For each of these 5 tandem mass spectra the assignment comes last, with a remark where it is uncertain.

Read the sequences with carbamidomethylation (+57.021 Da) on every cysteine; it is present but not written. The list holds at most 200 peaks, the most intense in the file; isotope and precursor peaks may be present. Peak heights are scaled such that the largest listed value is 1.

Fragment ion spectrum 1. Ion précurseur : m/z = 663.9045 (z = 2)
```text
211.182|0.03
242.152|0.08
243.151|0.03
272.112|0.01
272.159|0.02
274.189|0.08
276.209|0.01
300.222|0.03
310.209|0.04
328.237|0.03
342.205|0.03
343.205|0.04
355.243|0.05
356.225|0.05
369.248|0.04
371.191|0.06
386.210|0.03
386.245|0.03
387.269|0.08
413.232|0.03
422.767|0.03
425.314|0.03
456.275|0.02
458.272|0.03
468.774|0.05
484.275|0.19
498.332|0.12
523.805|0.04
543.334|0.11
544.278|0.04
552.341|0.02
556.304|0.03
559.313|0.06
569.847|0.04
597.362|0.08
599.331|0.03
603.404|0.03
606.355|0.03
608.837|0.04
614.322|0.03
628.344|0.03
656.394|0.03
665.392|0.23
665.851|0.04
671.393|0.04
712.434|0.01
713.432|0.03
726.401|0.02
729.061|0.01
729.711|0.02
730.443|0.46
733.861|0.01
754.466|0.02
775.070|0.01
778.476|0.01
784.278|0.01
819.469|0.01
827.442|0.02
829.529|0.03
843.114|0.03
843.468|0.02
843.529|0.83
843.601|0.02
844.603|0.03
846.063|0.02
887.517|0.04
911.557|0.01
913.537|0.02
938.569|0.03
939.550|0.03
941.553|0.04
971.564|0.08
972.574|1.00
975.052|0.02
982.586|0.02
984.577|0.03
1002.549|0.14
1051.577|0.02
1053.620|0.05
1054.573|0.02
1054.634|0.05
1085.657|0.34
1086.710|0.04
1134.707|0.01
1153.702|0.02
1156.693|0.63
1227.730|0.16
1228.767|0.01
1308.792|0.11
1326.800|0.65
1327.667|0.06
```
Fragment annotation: b3 at 242.152, y2 at 274.189, y3 at 387.269, b5 at 484.275, y8²⁺ at 543.334, y9-H2O²⁺ at 569.847, b6 at 597.362, y5-H2O at 712.434, b7 at 726.401, y5 at 730.443, y6 at 843.529, y7 at 972.574, b9 at 1053.620, y8 at 1085.657, y9 at 1156.693, y10 at 1227.730, p at 1326.800
Ranking:
1) VAALEIEK[+86.0368]LVR (strong)

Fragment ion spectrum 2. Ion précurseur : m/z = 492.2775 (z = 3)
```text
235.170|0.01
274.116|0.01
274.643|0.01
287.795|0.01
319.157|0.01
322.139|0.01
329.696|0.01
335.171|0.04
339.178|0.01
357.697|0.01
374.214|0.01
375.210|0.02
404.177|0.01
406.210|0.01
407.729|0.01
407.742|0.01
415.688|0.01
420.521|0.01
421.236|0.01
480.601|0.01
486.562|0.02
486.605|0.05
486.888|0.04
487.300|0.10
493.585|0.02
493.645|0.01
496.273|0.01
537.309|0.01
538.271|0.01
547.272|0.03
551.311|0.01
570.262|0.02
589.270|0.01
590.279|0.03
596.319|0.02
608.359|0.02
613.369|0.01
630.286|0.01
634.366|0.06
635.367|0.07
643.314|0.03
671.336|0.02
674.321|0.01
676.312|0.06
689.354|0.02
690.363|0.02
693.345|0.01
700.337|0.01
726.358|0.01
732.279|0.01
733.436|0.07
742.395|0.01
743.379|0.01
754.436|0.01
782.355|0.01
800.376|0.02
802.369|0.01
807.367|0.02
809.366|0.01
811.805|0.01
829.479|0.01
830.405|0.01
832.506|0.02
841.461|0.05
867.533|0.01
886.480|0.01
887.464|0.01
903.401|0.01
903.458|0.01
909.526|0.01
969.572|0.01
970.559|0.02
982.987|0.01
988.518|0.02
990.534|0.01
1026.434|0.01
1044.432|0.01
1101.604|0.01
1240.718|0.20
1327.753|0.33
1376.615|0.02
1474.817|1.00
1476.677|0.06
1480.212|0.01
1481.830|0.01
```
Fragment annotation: b3-H2O at 274.116, y3 at 374.214, b7²⁺ at 421.236, p-NH3³⁺ at 486.605, y4 at 487.300, b9²⁺ at 551.311, y5 at 634.366, b5 at 643.314, y6 at 733.436, b6 at 742.395, y7 at 832.506, b7 at 841.461, y8 at 969.572, b8 at 988.518, b9 at 1101.604, y10 at 1240.718, y11 at 1327.753, p at 1474.817
Ranking:
1) FSGK[+86.0368]HVVFIAQR (strong)

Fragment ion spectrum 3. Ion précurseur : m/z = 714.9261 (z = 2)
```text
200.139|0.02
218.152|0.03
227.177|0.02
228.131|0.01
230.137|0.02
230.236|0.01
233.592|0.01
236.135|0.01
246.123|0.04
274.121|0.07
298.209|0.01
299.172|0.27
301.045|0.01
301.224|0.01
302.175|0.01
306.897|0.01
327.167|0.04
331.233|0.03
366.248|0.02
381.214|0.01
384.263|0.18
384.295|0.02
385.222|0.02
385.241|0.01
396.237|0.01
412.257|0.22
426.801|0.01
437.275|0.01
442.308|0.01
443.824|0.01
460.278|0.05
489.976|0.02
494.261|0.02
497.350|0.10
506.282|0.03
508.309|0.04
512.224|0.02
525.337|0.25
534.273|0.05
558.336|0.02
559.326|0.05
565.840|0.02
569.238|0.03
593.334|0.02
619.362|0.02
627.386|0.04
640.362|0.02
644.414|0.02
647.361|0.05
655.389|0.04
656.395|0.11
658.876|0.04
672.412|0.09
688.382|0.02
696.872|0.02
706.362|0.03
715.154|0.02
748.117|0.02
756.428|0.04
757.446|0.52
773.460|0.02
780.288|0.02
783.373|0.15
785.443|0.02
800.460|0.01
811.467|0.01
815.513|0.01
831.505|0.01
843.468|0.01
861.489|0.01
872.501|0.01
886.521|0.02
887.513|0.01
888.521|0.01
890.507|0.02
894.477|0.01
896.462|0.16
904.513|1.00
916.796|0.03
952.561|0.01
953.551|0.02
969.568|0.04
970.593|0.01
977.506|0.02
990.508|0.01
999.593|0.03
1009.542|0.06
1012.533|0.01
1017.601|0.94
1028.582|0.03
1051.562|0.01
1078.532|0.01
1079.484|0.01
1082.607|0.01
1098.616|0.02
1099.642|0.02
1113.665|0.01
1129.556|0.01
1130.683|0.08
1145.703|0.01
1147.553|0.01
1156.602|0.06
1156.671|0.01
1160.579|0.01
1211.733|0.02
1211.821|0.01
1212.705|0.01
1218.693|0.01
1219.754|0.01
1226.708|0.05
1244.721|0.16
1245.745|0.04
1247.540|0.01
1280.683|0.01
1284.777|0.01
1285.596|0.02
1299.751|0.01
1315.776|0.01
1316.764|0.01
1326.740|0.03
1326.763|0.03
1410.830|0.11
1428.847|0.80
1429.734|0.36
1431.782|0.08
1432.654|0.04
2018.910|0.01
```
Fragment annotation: none made
Ranking: unidentified

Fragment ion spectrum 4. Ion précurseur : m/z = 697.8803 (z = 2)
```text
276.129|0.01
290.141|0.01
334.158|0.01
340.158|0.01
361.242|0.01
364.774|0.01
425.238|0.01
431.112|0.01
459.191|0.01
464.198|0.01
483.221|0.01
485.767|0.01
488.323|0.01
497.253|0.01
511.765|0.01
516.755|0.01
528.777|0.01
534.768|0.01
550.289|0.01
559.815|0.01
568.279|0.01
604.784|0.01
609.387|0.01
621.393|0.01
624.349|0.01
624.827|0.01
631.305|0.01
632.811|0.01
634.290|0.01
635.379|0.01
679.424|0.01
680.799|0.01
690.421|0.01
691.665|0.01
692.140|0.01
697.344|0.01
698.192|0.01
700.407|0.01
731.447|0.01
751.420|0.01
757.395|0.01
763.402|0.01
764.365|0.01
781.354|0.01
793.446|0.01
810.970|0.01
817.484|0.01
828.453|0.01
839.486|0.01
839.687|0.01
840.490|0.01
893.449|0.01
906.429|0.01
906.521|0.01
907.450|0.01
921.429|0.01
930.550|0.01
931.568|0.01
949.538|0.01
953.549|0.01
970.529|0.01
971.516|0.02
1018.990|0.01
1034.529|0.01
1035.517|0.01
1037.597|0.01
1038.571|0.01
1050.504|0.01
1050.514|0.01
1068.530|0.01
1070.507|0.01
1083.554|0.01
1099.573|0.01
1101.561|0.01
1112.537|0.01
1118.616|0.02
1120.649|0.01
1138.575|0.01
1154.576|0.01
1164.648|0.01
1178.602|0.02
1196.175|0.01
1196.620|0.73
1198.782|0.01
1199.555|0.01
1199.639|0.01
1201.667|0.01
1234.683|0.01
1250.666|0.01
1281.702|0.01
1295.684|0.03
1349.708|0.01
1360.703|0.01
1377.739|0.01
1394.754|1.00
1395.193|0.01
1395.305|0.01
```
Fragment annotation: b2 at 276.129, b4 at 464.198, y3 at 488.323, y9²⁺ at 559.815, y6 at 817.484, b8 at 906.429, y7 at 930.550, y9 at 1118.616
Ranking:
1) FQGMISELK[+86.0368]VR via the M+1 peak (weak)

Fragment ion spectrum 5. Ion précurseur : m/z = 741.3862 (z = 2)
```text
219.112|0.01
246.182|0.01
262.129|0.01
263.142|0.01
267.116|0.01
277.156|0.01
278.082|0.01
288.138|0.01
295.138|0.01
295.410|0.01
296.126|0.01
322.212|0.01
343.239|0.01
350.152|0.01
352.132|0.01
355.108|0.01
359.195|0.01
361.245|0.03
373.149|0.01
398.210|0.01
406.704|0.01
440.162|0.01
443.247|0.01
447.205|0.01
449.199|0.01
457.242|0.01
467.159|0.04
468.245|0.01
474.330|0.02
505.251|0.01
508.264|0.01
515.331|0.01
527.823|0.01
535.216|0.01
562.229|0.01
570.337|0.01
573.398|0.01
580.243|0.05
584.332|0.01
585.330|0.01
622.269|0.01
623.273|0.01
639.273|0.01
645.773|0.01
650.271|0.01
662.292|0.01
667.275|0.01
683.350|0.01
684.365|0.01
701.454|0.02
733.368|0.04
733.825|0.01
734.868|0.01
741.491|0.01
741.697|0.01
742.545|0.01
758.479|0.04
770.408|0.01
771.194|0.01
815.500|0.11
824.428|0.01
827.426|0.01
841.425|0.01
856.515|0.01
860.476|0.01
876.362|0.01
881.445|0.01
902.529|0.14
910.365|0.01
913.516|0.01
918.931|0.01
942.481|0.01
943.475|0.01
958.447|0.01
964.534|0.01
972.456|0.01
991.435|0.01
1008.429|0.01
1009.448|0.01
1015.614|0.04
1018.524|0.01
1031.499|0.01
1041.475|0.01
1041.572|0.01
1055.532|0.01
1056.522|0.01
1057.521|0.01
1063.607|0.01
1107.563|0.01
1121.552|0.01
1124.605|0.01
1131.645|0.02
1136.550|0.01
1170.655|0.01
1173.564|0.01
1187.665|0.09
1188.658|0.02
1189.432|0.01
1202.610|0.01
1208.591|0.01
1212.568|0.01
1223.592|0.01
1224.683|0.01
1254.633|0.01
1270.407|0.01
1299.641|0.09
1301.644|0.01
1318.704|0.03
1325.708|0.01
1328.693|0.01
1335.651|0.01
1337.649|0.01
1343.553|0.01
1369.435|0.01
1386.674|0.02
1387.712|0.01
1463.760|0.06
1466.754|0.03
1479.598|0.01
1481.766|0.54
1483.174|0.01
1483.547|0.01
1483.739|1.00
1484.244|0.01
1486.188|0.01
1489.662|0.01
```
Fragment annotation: a2 at 267.116, b3 at 352.132, y2 at 361.245, b4 at 467.159, y3 at 474.330, b5-H2O at 562.229, y4 at 573.398, b5 at 580.243, y11-H2O²⁺ at 585.330, b6 at 667.275, y5 at 701.454, y6 at 758.479, y7 at 815.500, y8 at 902.529, y9 at 1015.614, y11 at 1187.665, y11+i at 1188.658, y12 at 1318.704, b12 at 1335.651, p at 1481.766
Ranking:
1) YMGDLSGGQVLK[+86.0368]K (strong)

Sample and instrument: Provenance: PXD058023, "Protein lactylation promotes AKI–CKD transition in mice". Organism: Mus musculus. Proteolytic enzyme: trypsin. What were the spectra measured on? timsTOF Pro. Processing: isotope clusters collapsed and converted to charge 1; other peaks left as measured.